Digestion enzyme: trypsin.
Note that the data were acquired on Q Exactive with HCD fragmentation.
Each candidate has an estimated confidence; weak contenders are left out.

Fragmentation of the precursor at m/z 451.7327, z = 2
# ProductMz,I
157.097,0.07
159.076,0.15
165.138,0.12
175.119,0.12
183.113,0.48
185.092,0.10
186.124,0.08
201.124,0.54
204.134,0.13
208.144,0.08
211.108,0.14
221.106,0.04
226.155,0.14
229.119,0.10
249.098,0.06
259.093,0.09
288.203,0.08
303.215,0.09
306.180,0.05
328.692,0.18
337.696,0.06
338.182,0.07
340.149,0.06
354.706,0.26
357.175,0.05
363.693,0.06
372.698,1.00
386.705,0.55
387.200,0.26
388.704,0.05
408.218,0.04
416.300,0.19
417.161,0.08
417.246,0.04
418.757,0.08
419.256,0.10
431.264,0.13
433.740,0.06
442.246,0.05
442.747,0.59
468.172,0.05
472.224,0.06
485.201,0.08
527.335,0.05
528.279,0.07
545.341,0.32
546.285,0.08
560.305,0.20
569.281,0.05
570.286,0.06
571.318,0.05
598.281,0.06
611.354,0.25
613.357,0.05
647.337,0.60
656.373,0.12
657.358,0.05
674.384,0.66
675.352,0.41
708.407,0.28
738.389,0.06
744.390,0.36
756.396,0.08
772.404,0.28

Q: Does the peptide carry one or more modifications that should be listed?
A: No, none.

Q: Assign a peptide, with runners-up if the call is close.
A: ASPSEGNIK (fairly high)

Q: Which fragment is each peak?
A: 431.26 = y4+; 560.31 = y5+ +E; 647.34 = y6+ +S; 744.39 = y7+ +P; 372.70 = y7++; 159.08 = b2+ +AS; 363.69 = y7-H2O++; 485.20 = int. PSEGN; 598.28 = int. PSEGNI

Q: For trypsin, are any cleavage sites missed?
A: The peptide contains none.

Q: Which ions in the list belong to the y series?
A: y4, y5, y6 and y7.